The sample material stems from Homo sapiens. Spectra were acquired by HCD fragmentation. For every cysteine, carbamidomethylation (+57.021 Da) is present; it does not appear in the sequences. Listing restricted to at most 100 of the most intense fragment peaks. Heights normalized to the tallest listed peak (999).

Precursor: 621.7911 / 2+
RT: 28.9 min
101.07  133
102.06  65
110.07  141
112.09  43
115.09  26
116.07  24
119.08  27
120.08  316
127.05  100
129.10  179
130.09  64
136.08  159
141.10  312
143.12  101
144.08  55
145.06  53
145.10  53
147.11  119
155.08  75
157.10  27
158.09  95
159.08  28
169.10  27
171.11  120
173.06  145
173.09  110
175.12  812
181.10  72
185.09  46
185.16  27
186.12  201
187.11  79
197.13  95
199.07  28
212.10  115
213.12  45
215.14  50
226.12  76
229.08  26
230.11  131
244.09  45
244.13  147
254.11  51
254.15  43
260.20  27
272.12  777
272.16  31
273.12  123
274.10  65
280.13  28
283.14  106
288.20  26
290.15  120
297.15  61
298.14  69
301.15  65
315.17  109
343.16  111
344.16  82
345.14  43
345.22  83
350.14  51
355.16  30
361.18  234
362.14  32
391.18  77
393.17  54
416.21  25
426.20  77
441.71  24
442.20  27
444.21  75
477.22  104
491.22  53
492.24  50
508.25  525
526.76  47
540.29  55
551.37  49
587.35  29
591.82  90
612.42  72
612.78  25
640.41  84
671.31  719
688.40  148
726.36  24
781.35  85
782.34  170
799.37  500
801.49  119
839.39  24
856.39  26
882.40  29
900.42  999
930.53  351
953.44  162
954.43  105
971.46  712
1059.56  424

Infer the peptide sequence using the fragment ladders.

Precursor m/z 621.7911, charge 2+, neutral mass 1241.568 Da.

y series, reading in from the C-terminus, initial value water plus a proton (19.018):
y1 175.12: +156.10 = R
y2 290.15: +115.03 = D
y3 361.18: +71.03 = A
y4 508.25: +147.07 = F
y5 671.31: +163.06 = Y
y6 799.37: +128.06 = Q
y7 900.42: +101.05 = T
y8 971.46: +71.04 = A
Final y -> MH+: 271.11 = tentatively D + R, order unknown

Beginning at a proton (1.007), read the b ions from the N-terminus:
b2 173.06: +172.05 = tentatively D + G, order unknown
b3 272.12: +99.06 = V
b4 343.16: +71.04 = A
b5 444.21: +101.05 = T
b 882.40: +438.19 = a gap of unknown composition
MH+ - H2O - last b ion: 342.16 = tentatively R + W, order unknown

Putting the steps together: [172.05]VATQYFADR. This is not a full sequence.

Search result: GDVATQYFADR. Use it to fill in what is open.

172.05 = GD (calculated 172.048)
Whole peptide: calculated 1241.568 Da, measured 1241.568.

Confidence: almost certain
Peak annotations:
900.42	y7
175.12	y1
272.12	b3
671.31	y5
971.46	y8
508.25	y4
799.37	y6
120.08	immonium F
361.18	y3
782.34	y6-NH3
136.08	immonium Y
244.13	a3
173.06	b2
101.07	immonium Q
230.11	int. TQ
171.11	int. VA
290.15	y2
212.10	int. TQ-H2O
343.16	b4
173.09	int. AT
315.17	a4
283.14	int. ATQ-H2O
954.43	y8-NH3
477.22	y8-H2O++
143.12	int. VA-CO
158.09	y1-NH3
344.16	y3-NH3
391.18	y6-H2O++
426.20	b5-H2O
155.08	int. AT-H2O
444.21	b5
301.15	int. ATQ
393.17	int. TQY
491.22	y4-NH3
145.10	int. AT-CO
145.06	a2
254.11	b3-H2O
526.76	y9-H2O++
112.09	immonium R-NH3
882.40	b8
442.20	y7-NH3++
612.78	p-H2O++
416.21	a5
441.71	y7-H2O++